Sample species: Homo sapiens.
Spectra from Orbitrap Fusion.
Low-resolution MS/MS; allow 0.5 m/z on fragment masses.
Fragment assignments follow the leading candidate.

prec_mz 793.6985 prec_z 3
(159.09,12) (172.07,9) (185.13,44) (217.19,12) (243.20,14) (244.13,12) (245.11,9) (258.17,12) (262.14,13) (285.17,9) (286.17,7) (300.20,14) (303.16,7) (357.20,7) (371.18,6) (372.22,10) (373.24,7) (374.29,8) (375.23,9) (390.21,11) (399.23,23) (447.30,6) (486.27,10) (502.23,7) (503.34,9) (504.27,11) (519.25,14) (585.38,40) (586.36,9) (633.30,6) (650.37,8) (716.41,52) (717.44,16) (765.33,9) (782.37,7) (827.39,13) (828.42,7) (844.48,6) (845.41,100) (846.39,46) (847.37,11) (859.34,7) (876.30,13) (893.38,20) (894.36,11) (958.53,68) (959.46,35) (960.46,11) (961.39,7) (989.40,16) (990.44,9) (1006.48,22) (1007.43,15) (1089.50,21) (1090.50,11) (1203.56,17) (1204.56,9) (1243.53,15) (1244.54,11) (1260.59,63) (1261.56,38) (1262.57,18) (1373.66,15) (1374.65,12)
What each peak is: 159.09 -> Imm-W, 185.13 -> y1, 262.14 -> b2, 300.20 -> y2, 372.22 -> b3-18, 390.21 -> b3, 399.23 -> y3, 447.30 -> b7^2, 502.23 -> b4-17, 519.25 -> b4, 585.38 -> y4, 586.36 -> y4 iso1, 633.30 -> b5-17, 650.37 -> b5, 716.41 -> y5, 717.44 -> y5 iso1, 765.33 -> b6, 827.39 -> y6-18, 845.41 -> y6, 846.39 -> y6 iso1, 876.30 -> b7-17, 893.38 -> b7, 894.36 -> b7 iso1, 958.53 -> y7, 959.46 -> y7 iso1, 989.40 -> b8-17, 990.44 -> b8-17 iso1, 1006.48 -> b8, 1007.43 -> b8 iso1, 1089.50 -> y8, 1090.50 -> y8 iso1, 1203.56 -> y9, 1204.56 -> y9 iso1, 1243.53 -> y10-17, 1244.54 -> y10-17 iso1, 1260.59 -> y10, 1261.56 -> y10 iso1, 1373.66 -> y11, 1374.65 -> y11 iso1
Candidate: FNQEMDQLLGNMIEMWVDR[Label:13C(6)15N(4)], almost certain
PTMs: a heavy SILAC label on R19; Chemical formula: C96[13C]6H157N23[15N]4O32S3; Matched intensity: 79%; Measured neutral mass: 2378.074 Da